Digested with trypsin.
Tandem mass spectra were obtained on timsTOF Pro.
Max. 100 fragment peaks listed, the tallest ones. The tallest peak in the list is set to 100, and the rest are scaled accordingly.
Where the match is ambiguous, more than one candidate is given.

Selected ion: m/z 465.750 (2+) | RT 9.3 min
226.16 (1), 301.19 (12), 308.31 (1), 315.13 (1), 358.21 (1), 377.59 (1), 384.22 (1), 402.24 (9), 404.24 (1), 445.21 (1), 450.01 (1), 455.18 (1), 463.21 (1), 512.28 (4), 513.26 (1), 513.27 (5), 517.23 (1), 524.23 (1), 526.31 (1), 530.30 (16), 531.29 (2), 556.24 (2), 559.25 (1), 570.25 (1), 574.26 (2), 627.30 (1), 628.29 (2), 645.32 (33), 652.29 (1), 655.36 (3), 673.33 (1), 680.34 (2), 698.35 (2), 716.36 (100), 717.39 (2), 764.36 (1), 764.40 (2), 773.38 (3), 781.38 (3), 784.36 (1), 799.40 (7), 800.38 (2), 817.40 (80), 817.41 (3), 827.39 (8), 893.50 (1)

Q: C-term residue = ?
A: Residue: lysine (K).

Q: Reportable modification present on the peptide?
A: No.

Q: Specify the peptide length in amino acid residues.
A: A total of 9 residues.

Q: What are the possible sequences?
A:
1. ITADQTGPK - 99%

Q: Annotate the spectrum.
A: 301.19 y(3) | 402.24 y(4) | 530.30 y(5) | 645.32 y(6) | 716.36 y(7) | 817.40 y(8) | 226.16 y(2)-H2O | 512.28 y(5)-H2O | 513.27 y(5)-NH3 | 628.29 y(6)-NH3 | 698.35 y(7)-H2O | 799.40 y(8)-H2O | 800.38 y(8)-NH3 | 315.13 internal-ADQ

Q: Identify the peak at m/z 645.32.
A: Peak m/z 645.32 -> y(6): the last 6 residues (DQTGPK), charge 1+.

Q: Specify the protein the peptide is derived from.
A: Chaperone protein DnaK (dnaK, Q57AD7), residues 281 to 289.

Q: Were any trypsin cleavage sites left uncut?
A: None were missed.

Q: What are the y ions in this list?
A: y3, y4, y5, y6, y7 and y8.